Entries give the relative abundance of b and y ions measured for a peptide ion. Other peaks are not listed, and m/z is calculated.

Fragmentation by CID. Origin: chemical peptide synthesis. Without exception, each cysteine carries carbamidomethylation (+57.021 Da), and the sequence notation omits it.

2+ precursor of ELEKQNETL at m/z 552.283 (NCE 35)
233.150: 74 = y2
243.134: 16 = b2
362.192: 13 = y3
371.690: 3 = b6 2+
372.177: 8 = b3
431.219: 13 = y7 2+
476.235: 16 = y4
486.735: 100 = b8 2+
487.761: 37 = y8 2+
500.271: 11 = b4
604.294: 11 = y5
628.330: 8 = b5
732.389: 37 = y6
742.373: 5 = b6
861.431: 29 = y7
871.416: 50 = b7
972.463: 16 = b8
974.515: 3 = y8

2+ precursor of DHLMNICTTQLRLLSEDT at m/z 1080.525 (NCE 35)
366.177: 20 = b3
451.167: 2 = y4
497.218: 7 = b4
564.251: 2 = y5
611.261: 12 = b5
677.335: 3 = y6
718.856: 1 = y12 2+
724.345: 27 = b6
742.361: 11 = b12 2+
775.398: 1 = y13 2+
798.903: 29 = b13 2+
832.420: 4 = y14 2+
833.436: 27 = y7
855.445: 56 = b14 2+
884.375: 11 = b7
898.961: 18 = b15 2+
946.520: 23 = y8
954.482: 24 = y16 2+
963.482: 37 = b16 2+
985.423: 6 = b8
1020.996: 100 = b17 2+
1023.011: 35 = y17 2+
1086.471: 1 = b9
1175.627: 14 = y10
1214.529: 10 = b10
1276.674: 17 = y11
1327.613: 15 = b11
1436.705: 43 = y12
1483.714: 8 = b12
1549.789: 14 = y13
1596.798: 4 = b13
1663.832: 18 = y14
1709.883: 3 = b14
1794.872: 16 = y15
1796.915: 7 = b15
1907.957: 8 = y16

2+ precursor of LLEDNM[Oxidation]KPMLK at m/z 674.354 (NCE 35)
227.175: 16 = b2
260.197: 9 = y2
356.218: 6 = b3
391.237: 9 = y3
430.713: 6 = b7 2+
439.235: 9 = y7 2+
471.245: 16 = b4
488.290: 91 = y4
496.749: 16 = y8 2+
544.759: 12 = b9 2+
561.270: 100 = y9 2+
585.288: 12 = b5
601.301: 9 = b10 2+
616.385: 22 = y5
617.812: 34 = y10 2+
732.323: 12 = b6
763.420: 9 = y6
860.418: 25 = b7
877.463: 38 = y7
957.471: 6 = b8
992.490: 34 = y8
1088.511: 9 = b9
1121.533: 38 = y9
1201.596: 25 = b10

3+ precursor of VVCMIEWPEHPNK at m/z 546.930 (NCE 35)
199.144: 4 = b2
359.175: 4 = b3
361.185: 2 = y6 2+
454.225: 7 = y7 2+
518.746: 3 = y8 2+
575.288: 5 = y9 2+
641.291: 13 = b10 2+
721.363: 100 = y6
732.342: 3 = b6
770.358: 7 = y12 2+

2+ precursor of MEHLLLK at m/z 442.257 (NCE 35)
147.113: 9 = y1
243.686: 4 = y4 2+
260.197: 9 = y2
261.090: 25 = b2
312.216: 59 = y5 2+
373.281: 13 = y3
376.737: 5 = y6 2+
398.149: 13 = b3
486.365: 21 = y4
511.233: 9 = b4
623.424: 100 = y5
624.317: 47 = b5
737.401: 32 = b6
752.466: 34 = y6

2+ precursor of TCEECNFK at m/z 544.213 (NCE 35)
262.086: 32 = b2
294.181: 10 = y2
391.128: 11 = b3
408.224: 6 = y3
493.689: 23 = y7 2+
520.171: 7 = b4
568.255: 15 = y4
680.201: 4 = b5
697.297: 28 = y5
794.244: 3 = b6
826.340: 100 = y6
941.313: 5 = b7
986.371: 2 = y7

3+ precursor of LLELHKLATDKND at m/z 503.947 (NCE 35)
227.175: 19 = b2
248.088: 3 = y2
356.218: 6 = b3
367.732: 1 = b6 2+
376.183: 7 = y3
424.274: 12 = b7 2+
452.740: 12 = y8 2+
459.792: 23 = b8 2+
469.302: 4 = b4
491.210: 7 = y4
510.316: 2 = b9 2+
521.270: 22 = y9 2+
567.830: 3 = b10 2+
577.812: 37 = y10 2+
592.257: 16 = y5
606.361: 4 = b5
631.877: 14 = b11 2+
642.333: 100 = y11 2+
663.294: 17 = y6
688.898: 17 = b12 2+
698.875: 44 = y12 2+
734.456: 4 = b6
776.378: 7 = y7
904.473: 2 = y8

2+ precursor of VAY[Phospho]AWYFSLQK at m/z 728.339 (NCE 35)
275.171: 6 = y2
311.682: 2 = y5 2+
388.255: 7 = y3
414.142: 29 = b3
475.287: 44 = y4
485.180: 38 = b4
486.253: 7 = y7 2+
521.771: 3 = y8 2+
622.356: 63 = y5
643.286: 31 = y9 2+
671.259: 53 = b5
678.805: 36 = y10 2+
785.419: 100 = y6
834.322: 33 = b6
971.499: 57 = y7
981.391: 29 = b7
1042.536: 41 = y8
1068.423: 7 = b8
1181.507: 5 = b9
1285.565: 32 = y9
1309.565: 17 = b10
1356.602: 2 = y10

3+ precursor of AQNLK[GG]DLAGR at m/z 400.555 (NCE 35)
175.119: 5 = y1
200.103: 23 = b2
208.634: 4 = y4 2+
232.140: 29 = y2
266.148: 4 = y5 2+
303.178: 100 = y3
314.146: 22 = b3
335.188: 22 = b5 2+
387.217: 41 = y6 2+
392.701: 17 = b6 2+
416.262: 22 = y4
427.230: 44 = b4
443.759: 11 = y7 2+
449.243: 29 = b7 2+
484.762: 9 = b8 2+
500.780: 52 = y8 2+
513.272: 2 = b9 2+
531.289: 76 = y5
564.810: 3 = y9 2+
669.368: 5 = b5
773.426: 2 = y6
784.395: 5 = b6